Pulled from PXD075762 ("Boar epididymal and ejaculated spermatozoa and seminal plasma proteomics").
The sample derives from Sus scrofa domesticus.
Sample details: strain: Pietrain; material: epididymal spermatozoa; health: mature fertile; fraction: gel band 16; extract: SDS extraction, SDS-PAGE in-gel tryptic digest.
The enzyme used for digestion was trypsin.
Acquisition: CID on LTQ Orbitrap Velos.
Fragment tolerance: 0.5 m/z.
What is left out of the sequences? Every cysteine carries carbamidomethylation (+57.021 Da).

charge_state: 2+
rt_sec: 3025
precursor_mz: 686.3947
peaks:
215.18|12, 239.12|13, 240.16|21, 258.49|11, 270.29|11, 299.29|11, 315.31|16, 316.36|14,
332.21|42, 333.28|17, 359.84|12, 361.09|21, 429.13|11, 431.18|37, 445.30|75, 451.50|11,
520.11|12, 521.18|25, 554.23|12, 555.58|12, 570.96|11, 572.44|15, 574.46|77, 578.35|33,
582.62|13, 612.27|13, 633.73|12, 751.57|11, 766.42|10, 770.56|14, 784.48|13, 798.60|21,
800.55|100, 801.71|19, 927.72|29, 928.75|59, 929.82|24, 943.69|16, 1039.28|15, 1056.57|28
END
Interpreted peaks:
315.31: y3-NH3
332.21: y3
445.30: y4
554.23: b5-H2O
555.58: b5-NH3
572.44: b5
574.46: y5
578.35: y10²⁺
798.60: b7
800.55: y7
801.71: y7 iso1
927.72: b8
928.75: y8
929.82: y8 iso1
1056.57: y9
Possible sequences:
1. TDVQKLLEIGQK (99%)
Formula: C60H106N16O20
Monoisotopic mass: 1370.7769 Da
Mass error: -1.5 ppm
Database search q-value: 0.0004
Protein match: Leucine zipper protein 2 (LUZP2, A0A8D0WZU1)
Taxon: Sus scrofa
Neutral mass: 1370.775 Da
Order not fixed by the main ion series: T1-D2, G10-K12